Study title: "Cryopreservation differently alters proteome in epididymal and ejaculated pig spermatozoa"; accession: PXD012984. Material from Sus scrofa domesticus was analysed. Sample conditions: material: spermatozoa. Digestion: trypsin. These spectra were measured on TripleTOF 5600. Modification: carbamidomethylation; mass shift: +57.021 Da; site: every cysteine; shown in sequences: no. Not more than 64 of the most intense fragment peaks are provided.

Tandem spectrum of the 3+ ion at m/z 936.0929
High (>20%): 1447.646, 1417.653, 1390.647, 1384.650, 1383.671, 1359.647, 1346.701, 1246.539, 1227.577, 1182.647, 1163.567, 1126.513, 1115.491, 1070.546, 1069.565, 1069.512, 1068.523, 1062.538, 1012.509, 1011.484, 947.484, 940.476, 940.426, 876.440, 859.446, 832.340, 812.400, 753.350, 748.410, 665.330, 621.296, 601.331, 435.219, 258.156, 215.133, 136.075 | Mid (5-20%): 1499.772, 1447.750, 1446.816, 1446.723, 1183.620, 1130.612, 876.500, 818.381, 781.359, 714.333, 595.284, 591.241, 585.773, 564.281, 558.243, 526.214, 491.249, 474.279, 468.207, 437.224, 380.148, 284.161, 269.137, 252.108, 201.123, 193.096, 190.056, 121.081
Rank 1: LDWSHNFTNMLGYTDAQFTELM(ox)R (confidence 90%)
Mods: oxidation on M22
Formula: C124H180N32O39S2
Intensity explained: 42%
Bond coverage: 10 of 22
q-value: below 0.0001
Peaks accounted for:
* 564.281 = y4
* 665.330 = y5
* 812.400 = y6
* 1011.484 = y8
* 1126.513 = y9
* 1227.577 = y10
* 1390.647 = y11
* 1447.646 = y12
* 1115.491 = b9
* 558.243 = b9++
* 1246.539 = b10
* 258.156 = y2-CH4SO
* 601.331 = y5-CH4SO
* 1163.567 = y10-CH4SO
* 781.359 = b13-H2O++
* 201.123 = a2
* 380.148 = internal YTD
* 491.249 = internal FTEL
* 136.075 = immonium Y